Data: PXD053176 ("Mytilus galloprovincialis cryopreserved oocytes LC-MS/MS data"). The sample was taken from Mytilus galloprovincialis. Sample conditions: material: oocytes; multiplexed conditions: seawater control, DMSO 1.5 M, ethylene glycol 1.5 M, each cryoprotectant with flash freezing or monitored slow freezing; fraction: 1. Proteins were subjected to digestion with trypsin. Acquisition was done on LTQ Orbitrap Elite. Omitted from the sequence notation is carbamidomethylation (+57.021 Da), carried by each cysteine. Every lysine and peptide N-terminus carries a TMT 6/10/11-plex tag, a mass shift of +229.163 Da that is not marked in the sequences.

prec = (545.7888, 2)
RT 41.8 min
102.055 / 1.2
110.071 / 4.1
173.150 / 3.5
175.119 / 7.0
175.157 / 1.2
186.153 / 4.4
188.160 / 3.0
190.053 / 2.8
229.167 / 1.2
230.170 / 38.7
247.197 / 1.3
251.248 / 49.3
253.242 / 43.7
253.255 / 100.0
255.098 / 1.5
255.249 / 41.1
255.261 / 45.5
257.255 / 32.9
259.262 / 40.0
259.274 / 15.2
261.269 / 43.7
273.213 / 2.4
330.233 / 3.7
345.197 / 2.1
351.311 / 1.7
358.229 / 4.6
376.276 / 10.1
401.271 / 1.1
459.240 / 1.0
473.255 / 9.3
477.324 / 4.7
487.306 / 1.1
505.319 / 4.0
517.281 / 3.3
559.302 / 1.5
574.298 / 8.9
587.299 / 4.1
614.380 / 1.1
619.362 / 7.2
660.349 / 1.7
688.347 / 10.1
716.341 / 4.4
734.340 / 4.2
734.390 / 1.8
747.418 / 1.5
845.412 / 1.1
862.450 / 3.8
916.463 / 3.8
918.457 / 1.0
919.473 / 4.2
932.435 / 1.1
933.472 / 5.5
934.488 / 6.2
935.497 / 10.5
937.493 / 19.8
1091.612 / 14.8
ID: ATDGNVER (about even)
Fragment assignments:
- cleaved tag, 230.170
- b5, 688.347
- b4, 574.298
- y1, 175.119
- b7, 916.463
- b3, 517.281
- a1, 273.213
- a5, 660.349
- imm. E, 102.055